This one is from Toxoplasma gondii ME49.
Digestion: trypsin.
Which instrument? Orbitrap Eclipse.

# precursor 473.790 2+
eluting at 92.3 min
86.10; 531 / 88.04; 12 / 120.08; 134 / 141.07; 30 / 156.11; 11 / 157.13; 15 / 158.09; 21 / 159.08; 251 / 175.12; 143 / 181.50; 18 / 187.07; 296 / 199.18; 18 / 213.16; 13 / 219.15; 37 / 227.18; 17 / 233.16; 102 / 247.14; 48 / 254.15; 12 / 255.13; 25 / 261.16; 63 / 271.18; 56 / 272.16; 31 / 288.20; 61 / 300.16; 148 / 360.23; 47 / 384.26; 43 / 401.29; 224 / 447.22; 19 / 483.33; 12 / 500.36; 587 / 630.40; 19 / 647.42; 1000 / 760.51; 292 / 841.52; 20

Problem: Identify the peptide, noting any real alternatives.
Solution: DALFVLLR [almost certain, 99%]

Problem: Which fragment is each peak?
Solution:
y1 175.12
y2 288.20
y3 401.29
y4 500.36
y5 647.42
y6 760.51
b2 187.07
b3 300.16
b4 447.22
y1-NH3 158.09
y2-NH3 271.18
y3-NH3 384.26
y4-NH3 483.33
y5-NH3 630.40
a1 88.04
a2 159.08
a3 272.16
int. LL-CO 199.18
int. VL 213.16
int. FV-CO 219.15
int. LL 227.18
int. LF-CO 233.16
int. FV 247.14
int. LF 261.16
int. LFV 360.23
imm(L/I) 86.10
imm(F) 120.08

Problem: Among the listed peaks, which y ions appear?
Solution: y1, y2, y3, y4, y5 and y6.

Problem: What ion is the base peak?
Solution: The identity of the m/z 647.42 peak is y5: the last 5 residues (FVLLR), charge 1+.